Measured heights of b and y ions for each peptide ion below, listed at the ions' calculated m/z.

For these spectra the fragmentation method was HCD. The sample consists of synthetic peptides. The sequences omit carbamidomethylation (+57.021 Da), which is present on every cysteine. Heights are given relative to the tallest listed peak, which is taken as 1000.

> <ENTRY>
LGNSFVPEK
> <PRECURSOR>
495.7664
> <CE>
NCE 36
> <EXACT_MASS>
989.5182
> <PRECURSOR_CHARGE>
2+
m/z,Relative,Ion
147.113,114,y1
171.113,96,b2
276.155,77,y2
285.156,35,b3
372.188,14,b4
373.208,1000,y3
472.277,106,y4
519.256,2,b5
619.345,36,y5
706.377,62,y6
820.420,35,y7
877.441,107,y8

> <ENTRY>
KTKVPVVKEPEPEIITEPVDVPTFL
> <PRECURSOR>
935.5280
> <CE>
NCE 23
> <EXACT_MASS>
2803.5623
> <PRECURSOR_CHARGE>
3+
m/z,Relative,Ion
132.102,5,y1
279.170,134,y2
358.245,6,b3
380.218,13,y3
457.313,23,b4
477.271,633,y4
505.324,6,b9++
576.339,31,y5
618.372,15,b11++
691.366,9,y6
731.419,10,b13++
752.503,11,b7
787.961,39,b14++
844.503,54,b15++
887.487,31,y8
895.027,21,b16++
959.548,221,b17++
1009.640,8,b9
1057.609,88,b19++
1115.122,207,b20++
1164.657,1000,b21++
1213.183,8,b22++
1263.707,53,b23++

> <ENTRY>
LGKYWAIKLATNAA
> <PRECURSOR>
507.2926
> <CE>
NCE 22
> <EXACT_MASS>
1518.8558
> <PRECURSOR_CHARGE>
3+
m/z,Relative,Ion
161.092,171,y2
171.113,19,b2
299.208,20,b3
360.197,54,b6++
416.739,31,b7++
572.847,73,b10++
623.371,109,b11++
648.350,30,b5
680.393,1000,b12++
715.911,410,b13++
719.388,123,b6
832.472,162,b7

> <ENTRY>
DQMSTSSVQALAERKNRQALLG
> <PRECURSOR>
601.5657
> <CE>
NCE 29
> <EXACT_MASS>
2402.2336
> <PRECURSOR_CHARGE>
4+
m/z,Relative,Ion
189.123,149,y2
244.093,839,b2
375.133,72,b3
528.325,44,y9++
556.329,51,y15+++
585.339,101,y16+++
614.350,51,y17+++
628.365,209,y11++
648.032,164,y18+++
677.043,236,y19+++
684.907,374,y12++
720.426,1000,y13++
720.723,145,y20+++
784.455,904,y14++
833.989,260,y15++
877.505,306,y16++
921.021,500,y17++
971.545,180,y18++
1015.061,240,y19++

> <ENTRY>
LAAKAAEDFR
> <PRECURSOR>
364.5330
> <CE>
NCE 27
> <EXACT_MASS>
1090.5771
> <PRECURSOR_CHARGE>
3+
m/z,Relative,Ion
175.119,58,y1
185.128,91,b2
322.187,813,y2
384.261,4,b4
418.717,333,y7++
437.214,114,y3
454.235,199,y8++
489.754,340,y9++
526.335,7,b6
566.257,118,y4
637.294,409,y5
708.331,1000,y6
836.426,100,y7
907.463,7,y8

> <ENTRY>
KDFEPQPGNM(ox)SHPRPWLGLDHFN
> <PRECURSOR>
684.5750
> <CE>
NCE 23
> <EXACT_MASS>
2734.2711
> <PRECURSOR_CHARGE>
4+
m/z,Relative,Ion
133.061,604,y1
244.129,445,b2
280.129,674,y2
309.150,40,b5++
373.179,259,b6++
391.198,165,b3
417.188,212,y3
450.217,37,b8++
520.240,1000,b4
532.215,52,y4
549.772,64,y9++
580.756,46,b10++
627.823,38,y10++
640.965,42,b16+++
664.316,441,y17+++
676.349,858,y11++
692.801,107,b12++
702.321,204,y6
739.353,145,y19+++
744.878,102,y12++
745.352,773,b6
788.394,170,y13++
842.404,65,b7
995.971,177,y17++

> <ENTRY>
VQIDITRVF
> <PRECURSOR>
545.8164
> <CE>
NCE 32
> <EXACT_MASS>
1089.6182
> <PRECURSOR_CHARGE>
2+
m/z,Relative,Ion
166.086,31,y1
228.134,507,b2
265.155,8,y2
341.218,22,b3
413.743,15,b7++
421.256,30,y3
432.253,5,y7++
456.245,11,b4
496.282,7,y8++
522.303,147,y4
635.388,227,y5
750.414,518,y6
826.478,18,b7
863.499,1000,y7
925.547,9,b8
991.557,43,y8

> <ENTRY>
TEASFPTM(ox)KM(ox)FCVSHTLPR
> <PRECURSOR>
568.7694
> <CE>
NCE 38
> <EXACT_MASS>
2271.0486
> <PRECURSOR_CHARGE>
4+
m/z,Relative,Ion
175.119,425,y1
231.098,1000,b2
272.172,424,y2
312.185,192,y5++
355.701,77,y6++
385.256,223,y3
486.303,584,y4
558.785,167,y9++
579.614,66,y14+++
623.362,394,y5
696.350,241,y11++
710.394,763,y6
809.463,263,y7
969.493,272,y8
1116.562,313,y9

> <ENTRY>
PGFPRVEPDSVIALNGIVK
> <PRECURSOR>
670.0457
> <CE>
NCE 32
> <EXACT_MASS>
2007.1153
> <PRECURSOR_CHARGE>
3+
m/z,Relative,Ion
147.113,90,y1
155.081,31,b2
246.181,122,y2
302.150,14,b3
359.265,35,y3
392.211,40,b7++
414.271,59,y8++
416.287,105,y4
440.737,23,b8++
498.251,147,b9++
530.330,189,y5
541.767,277,b10++
591.301,129,b11++
643.414,466,y6
647.843,43,b12++
654.372,20,b6
683.362,30,b13++
714.451,1000,y7
783.415,197,b7
825.436,27,b16++
827.535,675,y8
926.603,69,y9
995.495,152,b9
1013.635,68,y10
1082.526,416,b10
1128.662,19,y11
1181.595,369,b11
1294.679,18,b12

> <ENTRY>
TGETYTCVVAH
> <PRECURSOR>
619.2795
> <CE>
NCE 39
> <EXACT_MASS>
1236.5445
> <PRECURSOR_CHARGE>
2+
m/z,Relative,Ion
156.077,1000,y1
159.076,795,b2
227.114,758,y2
288.119,384,b3
293.144,10,y5++
326.182,337,y3
343.668,14,y6++
389.167,61,b4
425.251,119,y4
552.230,13,b5
585.281,126,y5
653.278,4,b6
686.329,188,y6
849.392,57,y7
950.440,39,y8
1079.483,5,y9
1136.504,5,y10

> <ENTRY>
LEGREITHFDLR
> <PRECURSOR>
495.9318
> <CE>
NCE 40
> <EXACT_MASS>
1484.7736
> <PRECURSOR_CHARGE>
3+
m/z,Relative,Ion
175.119,458,y1
243.134,35,b2
288.203,1000,y2
293.153,19,b5++
300.155,68,b3
344.182,97,y5++
394.706,31,y6++
403.230,114,y3
456.257,49,b4
468.749,23,b8++
550.298,229,y4
585.299,120,b5
599.796,51,b10++
622.331,80,y10++
686.852,97,y11++
687.357,171,y5
698.383,51,b6
788.405,67,y6
799.431,90,b7

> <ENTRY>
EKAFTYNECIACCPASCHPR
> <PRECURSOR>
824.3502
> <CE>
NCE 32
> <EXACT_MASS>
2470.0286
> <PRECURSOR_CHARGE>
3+
m/z,Relative,Ion
175.119,24,y1
258.145,40,b2
272.172,206,y2
329.182,71,b3
409.231,52,y3
412.695,149,y7++
476.250,33,b4
492.227,21,b8++
492.711,63,y8++
569.261,46,y4
572.242,20,b9++
572.726,41,y9++
608.244,31,y10++
656.293,143,y5
664.786,14,y11++
727.330,91,y6
740.361,19,b6
824.383,1000,y7
854.404,19,b7
866.345,19,y14++
947.876,33,y15++
983.447,34,b8
984.414,221,y8
998.400,24,y16++
1071.934,30,y17++
1107.453,48,y18++
1143.478,54,b9
1144.444,264,y9
1215.482,202,y10
1256.562,23,b10
1327.599,26,b11
1328.566,55,y11
1488.596,31,y12

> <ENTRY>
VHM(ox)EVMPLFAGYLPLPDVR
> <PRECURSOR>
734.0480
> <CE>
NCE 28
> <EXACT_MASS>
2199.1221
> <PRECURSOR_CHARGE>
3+
m/z,Relative,Ion
175.119,16,y1
237.135,9,b2
243.637,4,y4++
274.187,130,y2
300.179,1,y5++
348.706,90,y6++
372.164,6,b6++
384.170,5,b3
389.214,2,y3
405.248,31,y7++
420.691,56,b7++
477.233,42,b8++
486.267,113,y4
513.213,10,b4
550.767,129,b9++
586.286,107,b10++
599.351,20,y5
612.281,44,b5
614.796,189,b11++
624.343,1,y11++
696.404,1000,y6
729.411,4,y13++
743.321,148,b6
752.870,11,b13++
809.488,110,y7
840.374,5,b7
953.458,126,b8
972.551,50,y8
1029.573,113,y9
1171.564,20,b10
1228.585,106,b11
1247.678,16,y11
1391.649,32,b12
1504.733,13,b13